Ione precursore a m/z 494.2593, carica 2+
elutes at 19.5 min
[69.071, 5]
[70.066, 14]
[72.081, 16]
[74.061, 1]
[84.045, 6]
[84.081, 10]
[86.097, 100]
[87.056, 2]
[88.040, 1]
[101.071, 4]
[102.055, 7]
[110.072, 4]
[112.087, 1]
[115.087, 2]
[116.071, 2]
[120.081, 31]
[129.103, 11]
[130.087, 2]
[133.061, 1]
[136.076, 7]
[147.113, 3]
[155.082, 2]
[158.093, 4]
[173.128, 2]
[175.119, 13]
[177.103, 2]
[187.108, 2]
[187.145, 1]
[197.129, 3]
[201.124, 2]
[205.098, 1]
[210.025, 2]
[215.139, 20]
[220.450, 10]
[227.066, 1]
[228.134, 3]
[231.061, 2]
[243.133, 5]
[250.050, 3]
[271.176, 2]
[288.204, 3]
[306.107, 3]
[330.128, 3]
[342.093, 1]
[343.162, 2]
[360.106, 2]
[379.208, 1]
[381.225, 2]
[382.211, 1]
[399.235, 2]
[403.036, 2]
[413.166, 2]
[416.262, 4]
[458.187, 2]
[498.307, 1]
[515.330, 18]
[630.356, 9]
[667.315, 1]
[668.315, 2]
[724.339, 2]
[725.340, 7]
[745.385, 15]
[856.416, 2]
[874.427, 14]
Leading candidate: IEDDVQIR (confidence 99%)
Molecular formula: C41H70N12O16
Theoretical neutral mass: 986.5033 Da
Precursor mass error: +0.8 ppm
Bonds covered: 7 of 7
Organism: Plasmodium falciparum
Observed mass: 986.504 Da
Fragment matches:
imm V 72.08
imm E-H2O 84.05
imm L/I 86.10
imm D 88.04
imm Q 101.07
imm E 102.06
imm R-NH3 112.09
y1-NH3+ 158.09
y1+ 175.12
a2+ 215.14
internal VQ 228.13
internal DD 231.06
b2+ 243.13
y2-NH3+ 271.18
y2+ 288.20
internal DDV 330.13
internal EDD-H2O 342.09
internal DVQ 343.16
internal EDD 360.11
y3-NH3+ 399.24
y3+ 416.26
internal DDVQ 458.19
y4-NH3+ 498.31
y4+ 515.33
y5+ 630.36
y6+ 745.39
y7-H2O+ 856.42
y7+ 874.43

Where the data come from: Organism of origin: Plasmodium falciparum 3D7. The sample: genotype: episomal PfRbx1-myc expression; treatment: Myc-Trap immunoprecipitation; extract: anti-Myc immunoprecipitate eluate. Digested with trypsin. The instrument in this experiment was Q Exactive HF; ions were fragmented by HCD.